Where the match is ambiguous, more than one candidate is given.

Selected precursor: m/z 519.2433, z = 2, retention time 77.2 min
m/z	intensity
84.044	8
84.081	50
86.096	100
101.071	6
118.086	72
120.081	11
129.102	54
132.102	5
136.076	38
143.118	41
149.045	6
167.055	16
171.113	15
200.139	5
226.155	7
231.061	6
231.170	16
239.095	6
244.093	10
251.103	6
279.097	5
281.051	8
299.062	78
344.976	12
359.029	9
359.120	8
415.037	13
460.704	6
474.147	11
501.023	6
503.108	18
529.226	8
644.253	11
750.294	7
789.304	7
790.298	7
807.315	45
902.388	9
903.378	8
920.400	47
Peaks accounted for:
imm L/I	86.096
y1	118.086
b8	920.400
b7	807.315
a2	143.118
imm Y	136.076
y2	231.170
b2	171.113
int. DDQD	474.147
b6	644.253
int. DQ	244.093
b8-H2O	902.388
b8-NH3	903.378
int. DDQ	359.120
imm Q-NH3	84.044
b5	529.226
b7-H2O	789.304
imm Q	101.071
int. DD	231.061
int. DY-CO	251.103
int. DY	279.097
Candidates, best first:
  GIDDQDYLV (0.99)
PTMs: none; Chemical formula: C45H68N10O18; Calculated monoisotopic mass: 1036.4713 Da; Mass error: +0.7 ppm; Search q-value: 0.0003; Neutral mass: 1036.472 Da

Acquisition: Sample origin: Homo sapiens. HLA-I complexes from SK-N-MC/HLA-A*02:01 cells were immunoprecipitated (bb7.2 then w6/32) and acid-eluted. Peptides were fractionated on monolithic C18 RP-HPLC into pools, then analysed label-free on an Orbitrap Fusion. Sample details: run type: fraction series; strain: SK-N-MC expressing HLA-A*02:01; material: cells; health: Ewing sarcoma; treatment: interferon gamma; dose: 100 IU/mL; time: 24 h; extract: HLA class I peptides (bb7.2 immunoprecipitation); fraction: 9. Proteolytic digestion was not part of the sample preparation. Mass spectrometer: Orbitrap Fusion. Fragmentation method: HCD.